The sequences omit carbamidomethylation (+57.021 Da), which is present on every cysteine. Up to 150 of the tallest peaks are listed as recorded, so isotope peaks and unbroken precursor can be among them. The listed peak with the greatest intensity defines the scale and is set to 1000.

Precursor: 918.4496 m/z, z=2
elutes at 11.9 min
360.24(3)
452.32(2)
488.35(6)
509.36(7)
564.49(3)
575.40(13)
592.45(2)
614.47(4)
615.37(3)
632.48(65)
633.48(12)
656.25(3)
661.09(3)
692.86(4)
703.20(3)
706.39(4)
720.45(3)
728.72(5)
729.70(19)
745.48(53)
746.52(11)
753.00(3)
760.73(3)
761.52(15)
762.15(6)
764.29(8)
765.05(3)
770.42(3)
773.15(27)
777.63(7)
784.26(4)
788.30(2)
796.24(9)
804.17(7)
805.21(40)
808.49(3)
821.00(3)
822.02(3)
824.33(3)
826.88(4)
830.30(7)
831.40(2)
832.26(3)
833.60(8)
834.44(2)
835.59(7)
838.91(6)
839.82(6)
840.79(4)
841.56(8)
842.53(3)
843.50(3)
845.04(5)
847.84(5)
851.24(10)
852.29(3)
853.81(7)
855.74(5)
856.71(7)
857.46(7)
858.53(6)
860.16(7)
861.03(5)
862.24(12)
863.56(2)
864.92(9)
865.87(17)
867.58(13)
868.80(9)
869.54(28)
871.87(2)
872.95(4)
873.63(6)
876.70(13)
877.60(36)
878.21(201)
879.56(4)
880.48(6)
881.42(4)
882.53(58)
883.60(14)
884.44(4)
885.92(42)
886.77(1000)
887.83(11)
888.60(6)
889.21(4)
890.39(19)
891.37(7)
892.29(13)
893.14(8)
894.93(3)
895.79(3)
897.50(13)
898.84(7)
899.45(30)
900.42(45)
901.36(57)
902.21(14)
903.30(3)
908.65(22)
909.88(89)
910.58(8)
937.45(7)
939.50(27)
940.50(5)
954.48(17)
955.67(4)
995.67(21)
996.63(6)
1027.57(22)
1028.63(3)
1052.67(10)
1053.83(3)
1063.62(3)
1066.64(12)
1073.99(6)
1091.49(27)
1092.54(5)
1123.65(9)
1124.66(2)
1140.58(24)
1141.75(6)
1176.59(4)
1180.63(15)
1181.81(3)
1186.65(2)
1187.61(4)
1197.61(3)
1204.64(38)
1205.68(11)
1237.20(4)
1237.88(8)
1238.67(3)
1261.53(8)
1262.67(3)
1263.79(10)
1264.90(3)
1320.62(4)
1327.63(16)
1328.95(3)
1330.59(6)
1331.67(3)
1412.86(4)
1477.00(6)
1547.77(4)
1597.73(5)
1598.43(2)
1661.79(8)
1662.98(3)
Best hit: unidentified
Precursor neutral mass: 1834.885 Da

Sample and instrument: Species: Homo sapiens. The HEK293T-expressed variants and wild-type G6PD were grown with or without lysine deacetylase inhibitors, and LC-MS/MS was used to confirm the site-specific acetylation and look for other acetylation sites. Sample conditions: strain: HEK293T; material: Flag-immunopurified G6PD from cells; genotype: G6PD site-specific acetyl-lysine K89; extract: in-gel trypsin digest of G6PD band. Digestion of the proteins employed trypsin. MS2 spectra: CID, acquired on LTQ Orbitrap. The fragment scans are low resolution (about ±0.5 m/z).